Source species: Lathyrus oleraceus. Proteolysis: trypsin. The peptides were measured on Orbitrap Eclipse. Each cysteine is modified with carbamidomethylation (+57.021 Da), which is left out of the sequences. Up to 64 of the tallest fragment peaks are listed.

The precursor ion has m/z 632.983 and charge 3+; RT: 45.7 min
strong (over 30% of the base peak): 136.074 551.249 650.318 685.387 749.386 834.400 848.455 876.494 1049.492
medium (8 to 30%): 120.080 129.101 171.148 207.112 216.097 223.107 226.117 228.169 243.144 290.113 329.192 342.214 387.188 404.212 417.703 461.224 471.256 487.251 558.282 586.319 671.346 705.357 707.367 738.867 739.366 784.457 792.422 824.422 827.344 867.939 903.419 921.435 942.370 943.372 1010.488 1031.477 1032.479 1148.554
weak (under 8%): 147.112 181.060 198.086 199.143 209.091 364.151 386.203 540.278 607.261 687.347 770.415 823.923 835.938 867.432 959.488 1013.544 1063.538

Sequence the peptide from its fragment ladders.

The precursor appears at m/z 632.983 with charge 3+; its neutral mass is 1895.927 Da.

y ions: C-terminus first, starting mass water plus a proton (19.018):
y1 147.112: +128.094 = K
y3 404.212: +257.100 = a gap (could be A + W, or C(+57.02) + P, or E + Q, in either order)
y4 551.249: +147.037 = M(+15.99)
y5 650.318: +99.069 = V
y6 749.386: +99.068 = V
y7 848.455: +99.069 = V
y9 1063.538: +215.083 = a gap (could be N + T, or Q + S, in either order)
From the last y ion to the whole peptide (MH+): 833.40 = a gap that this step does not resolve

Starting from a proton (1.007), the b series reads from the N-terminus:
b2 243.144: +242.137 = a gap (could be E + L/I, or K + N, in either order)
b3 342.214: +99.070 = V
b4 471.256: +129.042 = E
b5 558.282: +87.026 = S
b6 705.357: +147.075 = F
b7 834.400: +129.043 = E
b8 921.435: +87.035 = S
b9 1049.492: +128.057 = Q
b10 1148.554: +99.062 = V

So far the sequence reads {242.137}VESFESQVVVM(ox){257.100}K, with masses in place of the unread parts.

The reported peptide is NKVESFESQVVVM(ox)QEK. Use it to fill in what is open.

Gap 242.137 -> NK (242.138)
Gap 257.100 -> QE (257.101)
Whole peptide: calculated 1895.930 Da, measured 1895.927.

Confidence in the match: 0.99
Fragment assignments:
  147.112 y1
  404.212 y3
  551.249 y4
  650.318 y5
  749.386 y6
  848.455 y7
  1063.538 y9
  243.144 b2
  342.214 b3
  471.256 b4
  558.282 b5
  705.357 b6
  834.400 b7
  417.703 b7^2
  921.435 b8
  461.224 b8^2
  1049.492 b9
  1148.554 b10
  129.101 y1-18
  386.203 y3-18
  387.188 y3-17
  487.251 y4-64
  586.319 y5-64
  685.387 y6-64
  784.457 y7-64
  959.488 y8-17
  226.117 b2-17
  540.278 b5-18
  687.347 b6-18
  903.419 b8-18
  1031.477 b9-18
  171.148 VV-28 internal
  198.086 SQ-18 internal
  199.143 VV internal
  216.097 SQ internal
  228.169 KV internal
  364.151 ESF internal
  120.080 Imm-F
  1032.479 b9-18 13C